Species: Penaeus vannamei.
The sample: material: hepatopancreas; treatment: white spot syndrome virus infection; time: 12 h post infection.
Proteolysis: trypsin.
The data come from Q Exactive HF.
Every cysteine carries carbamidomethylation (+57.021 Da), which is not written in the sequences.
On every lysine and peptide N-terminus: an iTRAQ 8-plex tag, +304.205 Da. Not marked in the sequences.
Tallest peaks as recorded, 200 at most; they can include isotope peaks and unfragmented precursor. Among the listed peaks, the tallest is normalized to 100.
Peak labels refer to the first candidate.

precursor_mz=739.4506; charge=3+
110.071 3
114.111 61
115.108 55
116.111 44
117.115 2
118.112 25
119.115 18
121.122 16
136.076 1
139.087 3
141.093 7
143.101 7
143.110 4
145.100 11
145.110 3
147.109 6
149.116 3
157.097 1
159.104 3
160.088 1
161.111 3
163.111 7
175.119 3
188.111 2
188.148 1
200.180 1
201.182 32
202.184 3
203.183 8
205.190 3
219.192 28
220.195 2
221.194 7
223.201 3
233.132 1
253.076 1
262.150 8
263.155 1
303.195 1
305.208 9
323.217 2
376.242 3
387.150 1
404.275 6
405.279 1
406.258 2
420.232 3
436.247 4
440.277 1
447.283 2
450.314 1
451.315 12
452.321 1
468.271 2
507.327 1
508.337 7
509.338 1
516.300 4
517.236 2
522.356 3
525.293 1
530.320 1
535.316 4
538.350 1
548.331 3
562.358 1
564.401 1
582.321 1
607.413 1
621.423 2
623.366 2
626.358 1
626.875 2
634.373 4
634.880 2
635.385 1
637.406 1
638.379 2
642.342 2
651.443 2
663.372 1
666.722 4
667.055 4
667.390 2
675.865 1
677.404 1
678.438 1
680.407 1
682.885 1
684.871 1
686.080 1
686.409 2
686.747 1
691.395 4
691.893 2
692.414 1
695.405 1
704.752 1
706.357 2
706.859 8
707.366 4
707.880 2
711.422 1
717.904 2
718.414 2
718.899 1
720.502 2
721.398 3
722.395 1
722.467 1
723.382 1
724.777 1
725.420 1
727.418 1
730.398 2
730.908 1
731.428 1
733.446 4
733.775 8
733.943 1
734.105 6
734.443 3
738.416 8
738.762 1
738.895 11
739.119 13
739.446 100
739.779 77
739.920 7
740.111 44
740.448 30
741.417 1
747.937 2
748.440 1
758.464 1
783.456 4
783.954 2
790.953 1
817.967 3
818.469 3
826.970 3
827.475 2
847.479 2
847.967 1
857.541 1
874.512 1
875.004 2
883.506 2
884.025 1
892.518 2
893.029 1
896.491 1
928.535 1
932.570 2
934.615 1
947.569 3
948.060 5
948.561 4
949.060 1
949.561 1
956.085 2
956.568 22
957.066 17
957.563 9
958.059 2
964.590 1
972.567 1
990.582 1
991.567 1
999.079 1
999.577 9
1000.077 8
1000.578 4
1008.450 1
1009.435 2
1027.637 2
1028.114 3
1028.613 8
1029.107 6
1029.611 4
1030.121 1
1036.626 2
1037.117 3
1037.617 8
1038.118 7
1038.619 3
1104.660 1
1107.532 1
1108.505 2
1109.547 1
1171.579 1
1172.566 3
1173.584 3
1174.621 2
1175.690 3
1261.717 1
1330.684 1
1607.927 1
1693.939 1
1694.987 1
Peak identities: [(114.111, "reporter ion"), (115.108, "reporter ion"), (116.111, "reporter ion"), (117.115, "reporter ion"), (118.112, "reporter ion"), (119.115, "reporter ion"), (121.122, "reporter ion"), (406.258, "b_1"), (451.315, "y_1"), (452.321, "y_1+i"), (562.358, "b_4(2+)"), (564.401, "y_2"), (626.875, "b_5(2+)"), (682.885, "b_6-NH3(2+)"), (691.395, "b_6(2+)"), (691.893, "b_6(2+)+i"), (722.467, "y_4"), (733.446, "parent-H2O(3+)"), (733.775, "parent-NH3(3+)"), (734.105, "parent-NH3(3+)+i"), (734.443, "parent-NH3(3+)+2i"), (739.446, "parent(3+)"), (739.779, "parent(3+)+i"), (740.111, "parent(3+)+2i"), (740.448, "parent(3+)+3i"), (747.937, "b_7(2+)"), (748.440, "b_7(2+)+i"), (783.456, "b_8(2+)"), (783.954, "b_8(2+)+i"), (817.967, "b_9-H2O(2+)"), (818.469, "b_9-H2O(2+)+i"), (826.970, "b_9(2+)"), (827.475, "b_9(2+)+i"), (874.512, "b_10-H2O(2+)"), (883.506, "b_10(2+)"), (947.569, "y_6-NH3"), (964.590, "y_6")]
Proposed peptides:
#1 TKREEELASLK [high]
Modified residues: only the fixed ones
Elemental formula: C76[13C]21H170N25[15N]3O29
Monoisotopic mass: 2215.3304 Da
Precursor mass error: -0.2 ppm
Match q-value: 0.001
Organism: Penaeus vannamei